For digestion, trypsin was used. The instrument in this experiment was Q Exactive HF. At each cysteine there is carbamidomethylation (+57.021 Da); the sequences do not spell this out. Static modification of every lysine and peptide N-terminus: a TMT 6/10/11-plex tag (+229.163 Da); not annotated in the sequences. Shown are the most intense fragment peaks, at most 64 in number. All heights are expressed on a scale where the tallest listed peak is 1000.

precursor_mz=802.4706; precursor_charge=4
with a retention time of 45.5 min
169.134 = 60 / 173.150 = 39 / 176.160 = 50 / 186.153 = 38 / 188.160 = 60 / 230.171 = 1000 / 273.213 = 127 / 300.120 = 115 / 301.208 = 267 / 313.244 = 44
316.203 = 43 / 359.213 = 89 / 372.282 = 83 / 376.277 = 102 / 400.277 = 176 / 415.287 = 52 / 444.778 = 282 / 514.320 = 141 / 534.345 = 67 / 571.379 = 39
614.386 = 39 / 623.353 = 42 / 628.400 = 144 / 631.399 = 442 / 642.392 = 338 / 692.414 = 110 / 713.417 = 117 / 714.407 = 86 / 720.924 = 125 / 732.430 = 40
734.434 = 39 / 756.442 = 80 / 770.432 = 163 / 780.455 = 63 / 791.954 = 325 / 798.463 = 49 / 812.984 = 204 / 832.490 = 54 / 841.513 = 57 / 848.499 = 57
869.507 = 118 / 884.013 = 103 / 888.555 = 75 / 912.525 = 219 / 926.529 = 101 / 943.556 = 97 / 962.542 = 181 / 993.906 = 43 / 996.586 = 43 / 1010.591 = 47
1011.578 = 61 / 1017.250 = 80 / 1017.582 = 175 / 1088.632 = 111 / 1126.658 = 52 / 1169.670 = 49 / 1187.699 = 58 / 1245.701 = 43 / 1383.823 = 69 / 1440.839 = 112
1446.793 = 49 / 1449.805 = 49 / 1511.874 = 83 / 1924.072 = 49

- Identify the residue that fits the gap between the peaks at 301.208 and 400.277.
  Taking the difference yields 99.069, in agreement with valine (V), residue mass 99.068.

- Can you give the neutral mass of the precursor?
  3205.853 Da, calculated as (m/z − 1.00728) × 4.

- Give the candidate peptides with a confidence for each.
  AVNQAGVGKPSDLAGPVVAETRPGTK (very high, 99%)

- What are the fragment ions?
  230.171 (cleaved tag), 631.399 (y4), 642.392 (b9^2), 791.954 (b12^2), 444.778 (y6^2), 301.208 (b1), 912.525 (b15^2), 812.984 (y14^2), 962.542 (y17^2), 400.277 (b2), 1017.582 (y7), 770.432 (b6), 514.320 (b3), 273.213 (a1), 720.924 (y12^2), 869.507 (b7), 713.417 (b5), 300.120 (internal-PSD), 1440.839 (y12), 1088.632 (y8), 692.414 (y11^2), 884.013 (b14^2), 376.277 (y1), 926.529 (b8), 1511.874 (y13), 372.282 (a2), 756.442 (y13^2), 888.555 (y6), 1383.823 (y11), 534.345 (y3), 1187.699 (y9), 841.513 (a7), 848.499 (b13^2), 415.287 (internal-GK), 1924.072 (y17), 1010.591 (b17^2), 316.203 (y4^2), 571.379 (internal-GVGK), 734.434 (b11^2)